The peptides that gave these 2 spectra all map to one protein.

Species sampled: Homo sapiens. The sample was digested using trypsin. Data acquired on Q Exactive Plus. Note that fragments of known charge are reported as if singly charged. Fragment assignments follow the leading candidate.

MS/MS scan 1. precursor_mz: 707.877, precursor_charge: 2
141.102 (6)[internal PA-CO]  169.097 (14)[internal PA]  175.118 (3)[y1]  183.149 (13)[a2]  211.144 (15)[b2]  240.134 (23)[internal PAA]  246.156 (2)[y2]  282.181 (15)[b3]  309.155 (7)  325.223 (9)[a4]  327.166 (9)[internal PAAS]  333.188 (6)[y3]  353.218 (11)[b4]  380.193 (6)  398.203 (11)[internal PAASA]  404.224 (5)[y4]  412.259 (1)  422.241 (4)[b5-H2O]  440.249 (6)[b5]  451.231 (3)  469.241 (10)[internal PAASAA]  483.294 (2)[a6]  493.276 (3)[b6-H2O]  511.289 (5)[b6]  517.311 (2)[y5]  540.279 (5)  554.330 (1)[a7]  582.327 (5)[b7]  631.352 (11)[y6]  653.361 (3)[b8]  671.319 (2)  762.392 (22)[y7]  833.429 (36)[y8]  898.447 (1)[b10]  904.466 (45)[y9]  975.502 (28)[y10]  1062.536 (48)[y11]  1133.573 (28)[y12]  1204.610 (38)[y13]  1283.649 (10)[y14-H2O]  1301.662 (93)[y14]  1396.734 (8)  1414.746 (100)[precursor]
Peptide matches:
1. IPAASAAAMNLASAR (high, 99%)

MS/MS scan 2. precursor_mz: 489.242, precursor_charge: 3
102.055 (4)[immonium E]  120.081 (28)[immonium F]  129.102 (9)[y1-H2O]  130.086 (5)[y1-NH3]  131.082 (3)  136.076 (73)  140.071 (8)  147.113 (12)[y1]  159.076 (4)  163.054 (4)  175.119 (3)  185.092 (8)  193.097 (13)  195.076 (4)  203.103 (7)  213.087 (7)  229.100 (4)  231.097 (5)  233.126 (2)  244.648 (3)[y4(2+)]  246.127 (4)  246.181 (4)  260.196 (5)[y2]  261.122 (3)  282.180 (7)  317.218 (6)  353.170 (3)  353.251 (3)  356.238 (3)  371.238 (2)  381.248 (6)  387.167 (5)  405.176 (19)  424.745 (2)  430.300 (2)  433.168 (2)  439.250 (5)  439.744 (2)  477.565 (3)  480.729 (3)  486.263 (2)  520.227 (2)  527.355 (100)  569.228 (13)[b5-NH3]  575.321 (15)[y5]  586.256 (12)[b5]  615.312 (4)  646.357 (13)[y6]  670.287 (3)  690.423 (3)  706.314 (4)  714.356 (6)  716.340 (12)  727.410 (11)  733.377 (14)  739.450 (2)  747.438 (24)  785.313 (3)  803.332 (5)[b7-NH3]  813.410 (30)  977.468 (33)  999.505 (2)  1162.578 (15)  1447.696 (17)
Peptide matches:
1. QDRGEFSASPMLK (high, 99%)

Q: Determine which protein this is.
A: Serine/arginine repetitive matrix protein 2 (SRRM2, Q9UQ35).